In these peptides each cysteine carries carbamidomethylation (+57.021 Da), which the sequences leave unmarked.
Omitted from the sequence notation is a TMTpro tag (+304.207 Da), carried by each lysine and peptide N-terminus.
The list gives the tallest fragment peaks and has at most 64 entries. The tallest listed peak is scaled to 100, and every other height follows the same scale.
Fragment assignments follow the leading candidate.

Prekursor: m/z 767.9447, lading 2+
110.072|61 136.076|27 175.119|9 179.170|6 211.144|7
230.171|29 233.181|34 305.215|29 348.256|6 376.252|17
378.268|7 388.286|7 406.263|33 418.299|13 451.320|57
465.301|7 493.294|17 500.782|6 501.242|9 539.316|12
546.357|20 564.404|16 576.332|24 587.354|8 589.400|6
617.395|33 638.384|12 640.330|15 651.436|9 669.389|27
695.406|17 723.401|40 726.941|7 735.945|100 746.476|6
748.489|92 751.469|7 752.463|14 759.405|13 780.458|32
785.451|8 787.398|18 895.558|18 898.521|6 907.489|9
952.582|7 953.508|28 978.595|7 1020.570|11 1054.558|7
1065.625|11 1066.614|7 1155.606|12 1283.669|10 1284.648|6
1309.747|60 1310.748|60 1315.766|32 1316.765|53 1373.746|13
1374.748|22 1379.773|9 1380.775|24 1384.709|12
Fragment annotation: 735.945 [p-CH4SO^2], 748.489 [y4], 451.320 [y1], 723.401 [b4-CH4SO], 406.263 [b1], 305.215 [whole tag], 576.332 [b3-CH4SO], 895.558 [y5], 787.398 [b4], 493.294 [b2], 564.404 [y2], 640.330 [b3], 759.405 [a4], 1065.625 [y7-CH4SO], 1020.570 [b7-CH4SO], 907.489 [b6-CH4SO], 651.436 [y3], 465.301 [a2], 978.595 [y6-CH4SO], 378.268 [a1]
Likeliest peptide: TSM[Oxidation]FPSLK [secure, 99%]
Modified residues: oxidation on M3; Calculated monoisotopic mass: 1533.8722 Da; Cleavages seen: 7 of 7; Protein match: Tubulin-specific chaperone E (TBCE, Q15813); Position in protein: 303-310; Measured neutral mass: 1533.875 Da; Order not fixed by the main ion series: none

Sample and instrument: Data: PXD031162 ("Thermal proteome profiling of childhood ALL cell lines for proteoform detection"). Source species: Homo sapiens. Thermal proteome profiling of 20 childhood B cell precursor acute lymphoblastic leukemia cell lines was used to detect functional proteoform groups from peptide melting curves and to link proteoform thermal stability to drug sensitivity. Each TMTpro 16-plex set combines eight heating temperatures (41–63 °C) of two cell lines and was deeply fractionated by HiRIEF before LC-MS/MS. Experimental condition: material: cells; health: childhood B cell precursor acute lymphoblastic leukemia; extract: soluble protein after heat treatment; fraction: 56. Enzyme: trypsin. Mass spectrometer: Q Exactive HF. Fragmentation method: HCD.